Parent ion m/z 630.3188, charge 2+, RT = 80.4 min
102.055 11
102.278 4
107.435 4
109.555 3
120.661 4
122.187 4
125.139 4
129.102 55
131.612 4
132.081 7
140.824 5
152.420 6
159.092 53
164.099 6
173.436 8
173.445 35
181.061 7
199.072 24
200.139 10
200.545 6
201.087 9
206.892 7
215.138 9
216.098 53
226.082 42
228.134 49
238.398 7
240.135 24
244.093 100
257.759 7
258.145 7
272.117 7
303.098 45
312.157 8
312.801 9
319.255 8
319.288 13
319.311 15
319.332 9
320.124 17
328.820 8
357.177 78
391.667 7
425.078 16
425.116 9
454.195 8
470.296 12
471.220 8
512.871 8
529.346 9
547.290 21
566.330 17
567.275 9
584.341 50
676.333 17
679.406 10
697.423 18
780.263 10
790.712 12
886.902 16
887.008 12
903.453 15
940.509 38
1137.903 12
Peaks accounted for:
ion	m/z
y2	320.124
y4	547.290
y5	676.333
y7	903.453
b2	244.093
b3	357.177
b4	471.220
b8	940.509
b2-H2O	226.082
b4-NH3	454.195
b5-NH3	567.275
a2	216.098
internal-IN-CO	200.139
internal-IN	228.134
internal-EK-H2O	240.135
internal-EK	258.145
internal-LEKV	470.296
imm. E	102.055
imm. W	159.092
Assignment: NEINLEKVWD
Estimated probability: 99%
Mods: none; Mass error: +2.9 ppm; Matched intensity: 51%; Cleavages seen: 6 of 9; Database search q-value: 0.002; Residues whose order the peaks leave open: N1-E2, K7-V8, W9-D10

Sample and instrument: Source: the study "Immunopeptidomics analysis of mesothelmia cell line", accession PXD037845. Organism: Homo sapiens. No enzymatic digestion preceded the measurement of these peptides. Acquisition was done on Orbitrap Fusion.